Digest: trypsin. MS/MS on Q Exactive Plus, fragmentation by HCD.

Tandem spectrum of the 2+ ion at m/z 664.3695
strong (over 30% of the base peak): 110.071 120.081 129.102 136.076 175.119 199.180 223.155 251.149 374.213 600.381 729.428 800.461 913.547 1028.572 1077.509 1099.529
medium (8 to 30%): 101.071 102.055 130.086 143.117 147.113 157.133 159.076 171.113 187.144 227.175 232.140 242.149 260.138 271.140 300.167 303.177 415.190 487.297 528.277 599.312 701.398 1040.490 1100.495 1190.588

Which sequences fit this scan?
* GK[GG]DLAELIAAGR	99%

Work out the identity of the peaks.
[(1028.572, "y10"), (800.461, "y8"), (729.428, "y7"), (374.213, "y4"), (913.547, "y9"), (175.119, "y1"), (600.381, "y6"), (415.190, "b3"), (487.297, "y5"), (300.167, "b2"), (232.140, "y2"), (102.055, "imm(E)"), (303.177, "y3"), (528.277, "b4"), (599.312, "b5")]

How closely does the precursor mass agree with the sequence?
By calculation the m/z is 664.3701, which means an error of -0.8 ppm.

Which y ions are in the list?
y1, y2, y3, y4, y5, y6, y7, y8, y9 and y10.